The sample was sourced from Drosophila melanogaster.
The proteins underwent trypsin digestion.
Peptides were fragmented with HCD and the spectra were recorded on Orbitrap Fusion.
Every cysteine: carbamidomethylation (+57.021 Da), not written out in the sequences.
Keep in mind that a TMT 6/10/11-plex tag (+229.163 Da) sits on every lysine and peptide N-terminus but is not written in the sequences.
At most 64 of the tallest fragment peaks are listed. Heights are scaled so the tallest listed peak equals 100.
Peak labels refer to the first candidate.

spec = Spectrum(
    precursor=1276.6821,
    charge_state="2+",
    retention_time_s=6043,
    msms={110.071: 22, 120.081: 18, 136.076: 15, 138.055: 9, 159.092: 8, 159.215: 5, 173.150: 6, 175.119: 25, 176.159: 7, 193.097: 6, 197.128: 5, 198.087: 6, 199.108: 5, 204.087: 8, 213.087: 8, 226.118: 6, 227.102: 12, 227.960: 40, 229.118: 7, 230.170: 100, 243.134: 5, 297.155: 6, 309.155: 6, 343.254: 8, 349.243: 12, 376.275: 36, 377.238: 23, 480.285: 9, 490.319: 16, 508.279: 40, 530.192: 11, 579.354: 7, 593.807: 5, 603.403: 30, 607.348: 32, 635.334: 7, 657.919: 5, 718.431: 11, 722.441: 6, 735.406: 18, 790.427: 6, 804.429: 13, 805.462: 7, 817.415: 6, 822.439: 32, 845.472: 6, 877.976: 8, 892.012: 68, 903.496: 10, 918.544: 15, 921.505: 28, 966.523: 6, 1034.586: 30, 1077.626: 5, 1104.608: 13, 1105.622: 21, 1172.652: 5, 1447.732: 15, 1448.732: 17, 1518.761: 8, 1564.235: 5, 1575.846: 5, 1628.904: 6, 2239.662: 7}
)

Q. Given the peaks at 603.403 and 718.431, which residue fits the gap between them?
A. Observed difference: 115.028. Matching residue: aspartate (D). Residue mass: 115.027.

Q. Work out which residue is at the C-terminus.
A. Lysine, written K.

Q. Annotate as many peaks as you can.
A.
- y(1) +K, 376.275
- y(2) +N, 490.319
- y(3) +L, 603.403
- y(4) +D, 718.431
- y(5) +S, 805.462
- y(6) +L, 918.544
- y(8) +AD, 1104.608
- y(11) +PMD, 1447.732
- y(12) +A, 1518.761
- b(1) +F, 377.238
- b(2) +M, 508.279
- b(3) +V, 607.348
- b(4) +Q, 735.406
- b(5) +S, 822.439
- b(6) +V, 921.505
- b(7) +L, 1034.586
- b(8) +A, 1105.622
- b(5)-H2O, 804.429
- b(6)-H2O, 903.496
- a(1), 349.243
- a(2), 480.285
- a(3), 579.354
- a(8), 1077.626
- int(DL), 229.118
- int(PMDAD), 530.192
- immonium F, 120.081
- cleaved tag, 230.170
- y(11) isotope, 1448.732

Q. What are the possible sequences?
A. FMVQSVLAPMDADLSDLNK, firm

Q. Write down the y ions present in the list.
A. y1, y2, y3, y4, y5, y6, y8, y11 and y12.

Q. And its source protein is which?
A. LD30122p (Vap33, Q9W4N8), residues 90 to 108 (not unique: other genes encoding it, 1).